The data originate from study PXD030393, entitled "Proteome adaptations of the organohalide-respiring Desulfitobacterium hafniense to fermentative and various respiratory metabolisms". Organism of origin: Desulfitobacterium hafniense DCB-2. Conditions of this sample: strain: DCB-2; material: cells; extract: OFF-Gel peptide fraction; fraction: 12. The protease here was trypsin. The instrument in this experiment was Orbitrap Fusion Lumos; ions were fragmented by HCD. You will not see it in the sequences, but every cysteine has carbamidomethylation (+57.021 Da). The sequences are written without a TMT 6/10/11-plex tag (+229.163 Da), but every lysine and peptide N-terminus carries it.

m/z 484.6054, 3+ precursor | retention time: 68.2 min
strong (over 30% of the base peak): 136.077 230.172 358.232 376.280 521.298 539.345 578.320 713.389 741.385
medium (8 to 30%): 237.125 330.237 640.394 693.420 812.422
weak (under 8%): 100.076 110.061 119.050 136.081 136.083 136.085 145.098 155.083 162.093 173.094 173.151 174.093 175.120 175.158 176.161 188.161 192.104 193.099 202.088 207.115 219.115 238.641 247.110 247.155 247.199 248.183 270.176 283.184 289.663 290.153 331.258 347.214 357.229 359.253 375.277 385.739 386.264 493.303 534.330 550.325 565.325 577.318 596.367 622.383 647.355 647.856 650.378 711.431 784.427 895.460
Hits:
#1 QYGYATYK (prob. 99%)
Molecular formula: C63[13C]8H104N12[15N]2O18; Calculated monoisotopic mass: 1450.7862 Da; Share of listed intensity explained: 87%; Backbone bonds with an ion: 7 of 7; Protein: Putative cell wall binding repeat 2-containing protein (Dhaf_4483, B8FWI6); Observed mass: 1450.794 Da
Peak assignments:
mz,ion
136.077,Y immonium
145.098,internal AT-CO
155.083,internal AT-H2O
173.094,internal AT
230.172,intact tag
270.176,y2++
330.237,a1
347.214,y4-H2O++
358.232,b1
359.253,y1-NH3
376.280,y1
493.303,a2
521.298,b2
539.345,y2
550.325,a3
578.320,b3
622.383,y3-H2O
640.394,y3
693.420,y4-H2O
711.431,y4
713.389,a4
741.385,b4
784.427,a5
812.422,b5
895.460,b6-H2O